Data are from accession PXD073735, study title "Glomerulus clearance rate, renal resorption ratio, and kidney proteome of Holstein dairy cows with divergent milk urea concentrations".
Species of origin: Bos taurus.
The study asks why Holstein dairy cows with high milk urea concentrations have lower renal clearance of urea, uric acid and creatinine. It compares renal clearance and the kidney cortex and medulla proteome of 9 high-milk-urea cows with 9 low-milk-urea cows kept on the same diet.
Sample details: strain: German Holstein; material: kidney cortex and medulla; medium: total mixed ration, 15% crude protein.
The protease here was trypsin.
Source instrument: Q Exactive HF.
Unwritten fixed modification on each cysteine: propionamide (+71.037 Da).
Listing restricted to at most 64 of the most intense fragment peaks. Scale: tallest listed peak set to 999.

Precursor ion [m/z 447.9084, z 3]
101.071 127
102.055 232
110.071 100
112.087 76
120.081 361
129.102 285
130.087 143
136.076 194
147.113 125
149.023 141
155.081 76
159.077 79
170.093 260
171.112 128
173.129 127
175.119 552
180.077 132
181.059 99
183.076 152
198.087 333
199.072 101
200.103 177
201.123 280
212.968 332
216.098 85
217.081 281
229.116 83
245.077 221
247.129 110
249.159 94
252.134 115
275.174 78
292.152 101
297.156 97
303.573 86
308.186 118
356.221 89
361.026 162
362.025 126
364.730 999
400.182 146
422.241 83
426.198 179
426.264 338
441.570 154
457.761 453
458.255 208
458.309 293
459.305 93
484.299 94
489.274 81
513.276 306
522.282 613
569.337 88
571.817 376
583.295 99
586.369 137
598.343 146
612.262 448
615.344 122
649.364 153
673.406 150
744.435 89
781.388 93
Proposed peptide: AQEAPTASQGLLR
Match probability: 99%
Modifications: none | Calculated mass: 1340.7048 Da | Matched intensity: 21% | Bonds covered: 7 of 12 | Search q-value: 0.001 | Species: Bos taurus | Precursor neutral mass: 1340.703 Da | Residues the ladder does not order: A1-Q2, E3-A4, P5-T6, G10-L12
Identified fragments: Imm-Q (101.071); Imm-E (102.055); Imm-R-NH3 (112.087); y1 (175.119); b2-NH3 (183.076); b2 (200.103); b4 (400.182); y4 (458.309); y5-NH3 (569.337); y11(2+) (571.817); y5 (586.369); y6 (673.406); y7 (744.435)